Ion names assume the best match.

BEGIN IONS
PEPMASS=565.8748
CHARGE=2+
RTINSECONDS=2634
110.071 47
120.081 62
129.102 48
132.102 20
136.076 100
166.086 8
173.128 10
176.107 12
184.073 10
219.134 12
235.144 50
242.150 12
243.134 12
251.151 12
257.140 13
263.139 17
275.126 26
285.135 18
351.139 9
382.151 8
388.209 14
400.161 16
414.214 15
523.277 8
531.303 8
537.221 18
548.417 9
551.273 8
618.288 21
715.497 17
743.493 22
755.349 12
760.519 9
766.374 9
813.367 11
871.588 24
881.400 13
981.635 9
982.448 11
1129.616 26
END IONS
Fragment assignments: {"y1 +L": 132.102, "b6": 743.493, "b7 +K": 871.588, "y2-H2O": 242.150, "y2-NH3": 243.134, "b8-H2O": 981.635, "a6": 715.497, "immonium F": 120.081}
Hits:
* KRVVFLKQL	probable
Modifications: none | Formula: C54H95N15O11 | Mass error: +1.3 ppm | Matched intensity: 23% | Bond coverage: 3 of 8 | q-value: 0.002 | Taxon: Homo sapiens | Order not fixed by the main ion series: K1-L6

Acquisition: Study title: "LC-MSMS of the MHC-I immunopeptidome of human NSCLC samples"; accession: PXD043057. Sample origin: Homo sapiens. Protease: none. The data come from orbitrap.